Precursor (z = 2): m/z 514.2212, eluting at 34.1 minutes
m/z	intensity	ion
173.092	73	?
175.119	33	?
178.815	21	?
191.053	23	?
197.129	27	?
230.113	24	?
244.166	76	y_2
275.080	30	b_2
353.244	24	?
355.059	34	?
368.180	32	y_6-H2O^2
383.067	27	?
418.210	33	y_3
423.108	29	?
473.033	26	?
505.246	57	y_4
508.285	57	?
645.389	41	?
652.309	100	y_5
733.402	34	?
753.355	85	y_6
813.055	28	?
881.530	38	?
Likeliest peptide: NC(+57.02)TFSC(+71.04)PK, 0.90
PTMs: carbamidomethylation on C2 and propionamide on C6 | Bond coverage: 5 of 7 | Protein: Fumarate reductase iron-sulfur subunit (frdB2, O66892) | Species: Aquifex aeolicus | Stretches of unproven order: N1-C2, P7-K8

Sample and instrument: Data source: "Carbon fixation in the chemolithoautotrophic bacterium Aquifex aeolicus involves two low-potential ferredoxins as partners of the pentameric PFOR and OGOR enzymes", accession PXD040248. The sample was obtained from Aquifex aeolicus. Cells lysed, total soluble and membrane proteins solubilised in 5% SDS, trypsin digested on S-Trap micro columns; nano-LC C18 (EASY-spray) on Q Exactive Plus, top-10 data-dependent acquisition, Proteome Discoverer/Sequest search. Experimental condition: strain: VF5; material: cells; medium: SME mineral medium with H2/CO2 and thiosulfate; time: late exponential phase; extract: soluble fraction. The digestion used trypsin. Peptide fragmentation: HCD.